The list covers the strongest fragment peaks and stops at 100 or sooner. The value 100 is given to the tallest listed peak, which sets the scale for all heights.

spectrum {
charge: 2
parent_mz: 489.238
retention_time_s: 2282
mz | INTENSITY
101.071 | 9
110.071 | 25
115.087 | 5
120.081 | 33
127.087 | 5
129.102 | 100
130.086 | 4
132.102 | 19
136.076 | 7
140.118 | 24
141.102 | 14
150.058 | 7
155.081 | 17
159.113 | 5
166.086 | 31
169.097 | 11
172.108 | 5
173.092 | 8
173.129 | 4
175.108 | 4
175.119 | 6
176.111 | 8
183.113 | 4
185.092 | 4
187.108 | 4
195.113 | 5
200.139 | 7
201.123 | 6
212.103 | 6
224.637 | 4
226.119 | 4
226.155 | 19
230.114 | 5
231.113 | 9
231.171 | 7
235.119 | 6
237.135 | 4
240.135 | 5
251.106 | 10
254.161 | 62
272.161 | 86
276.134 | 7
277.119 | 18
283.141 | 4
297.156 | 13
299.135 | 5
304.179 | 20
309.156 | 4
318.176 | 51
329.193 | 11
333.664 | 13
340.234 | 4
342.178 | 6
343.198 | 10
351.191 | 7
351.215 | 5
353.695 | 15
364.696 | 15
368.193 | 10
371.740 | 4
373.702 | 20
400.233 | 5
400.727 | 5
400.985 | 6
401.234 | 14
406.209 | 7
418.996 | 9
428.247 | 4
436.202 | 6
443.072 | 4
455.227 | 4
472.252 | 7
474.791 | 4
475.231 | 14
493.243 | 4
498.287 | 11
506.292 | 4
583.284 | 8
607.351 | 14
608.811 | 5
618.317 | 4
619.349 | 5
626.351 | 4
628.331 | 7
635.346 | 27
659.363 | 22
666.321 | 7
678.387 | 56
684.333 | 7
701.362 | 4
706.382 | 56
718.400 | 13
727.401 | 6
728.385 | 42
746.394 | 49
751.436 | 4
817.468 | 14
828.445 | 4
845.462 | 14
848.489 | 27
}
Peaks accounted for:
166.086 → y1
169.097 → b2
240.135 → b3
368.193 → b4
455.227 → b5
583.284 → b6
684.333 → b7
276.134 → y2-H2O
277.119 → y2-NH3
666.321 → b7-H2O
141.102 → a2
101.071 → immonium Q
120.081 → immonium F
Candidate: APAQSQTQF, 90%
Calculated mass: 976.4614 Da
Share of listed intensity explained: 12%
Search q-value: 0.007
Protein's organism: Homo sapiens
Probably mixed in: RMLPHAPGV [z=2] - y2 175.108, y3 272.161, y4 343.198, b3 401.234, b4 498.287, b5 635.346, b6 706.382

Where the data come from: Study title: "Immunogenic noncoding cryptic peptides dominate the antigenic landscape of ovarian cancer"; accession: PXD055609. Species of origin: Homo sapiens. Conditions of this sample: clinical group: metastatic ovarian cancer; extract: HLA class I immunopeptidome. Take into account that no protease digestion was applied to these peptides. Instrument and fragmentation method: Orbitrap Eclipse, HCD.